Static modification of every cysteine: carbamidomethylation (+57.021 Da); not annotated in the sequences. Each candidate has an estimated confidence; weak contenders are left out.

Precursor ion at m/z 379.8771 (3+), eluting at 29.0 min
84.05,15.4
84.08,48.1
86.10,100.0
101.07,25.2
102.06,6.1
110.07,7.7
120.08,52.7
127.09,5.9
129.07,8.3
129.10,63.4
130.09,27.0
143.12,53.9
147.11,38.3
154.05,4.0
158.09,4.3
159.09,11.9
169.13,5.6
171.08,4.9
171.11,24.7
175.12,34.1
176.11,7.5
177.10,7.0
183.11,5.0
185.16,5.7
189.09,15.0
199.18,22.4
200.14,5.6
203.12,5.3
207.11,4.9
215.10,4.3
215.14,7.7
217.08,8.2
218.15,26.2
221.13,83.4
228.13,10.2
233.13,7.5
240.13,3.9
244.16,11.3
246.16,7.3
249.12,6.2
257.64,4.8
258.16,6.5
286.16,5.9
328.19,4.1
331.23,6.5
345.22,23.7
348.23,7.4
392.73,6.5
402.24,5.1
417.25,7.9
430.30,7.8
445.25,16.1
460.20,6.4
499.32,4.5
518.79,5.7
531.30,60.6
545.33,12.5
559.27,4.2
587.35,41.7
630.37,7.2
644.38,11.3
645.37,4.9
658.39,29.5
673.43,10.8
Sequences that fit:
  TFSEKDVLAK - 99%
Mods: none
Molecular formula: C51H84N12O17
Precursor mass error: +1.5 ppm
Explained intensity: 50%
Bond coverage: 8 of 9
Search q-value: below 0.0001
From protein: Dipeptidyl-peptidase (MXAN_2498, Q1D9F6)
Protein's organism: Myxococcus xanthus
Observed mass: 1136.609 Da
Fragment assignments: 86.10 (imm L/I); 221.13 (a2); 129.10 (y1-H2O); 120.08 (imm F); 84.08 (imm K-NH3); 147.11 (y1); 130.09 (y1-NH3); 218.15 (y2); 445.25 (y8++); 84.05 (imm E-H2O); 545.33 (y5); 673.43 (y6); 430.30 (y4); 392.73 (y7-H2O++); 331.23 (y3); 460.20 (internal-SEKD); 249.12 (b2); 102.06 (imm E); 518.79 (y9++); 200.14 (y2-H2O); 328.19 (internal-DVL)

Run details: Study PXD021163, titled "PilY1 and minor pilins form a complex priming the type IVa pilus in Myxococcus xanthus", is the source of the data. Taxonomy: Myxococcus xanthus DK 1622. Cells lysed in 2% SLS at 95 °C, reduced (TCEP), alkylated (iodoacetamide), acetone precipitated, trypsin digested, C18 desalted; nanoLC C18 120 min gradient on Q Exactive Plus, data-dependent MS/MS, label-free quantification (iBAQ). Conditions of this sample: strain: DK1622 derivative. For digestion, trypsin was used.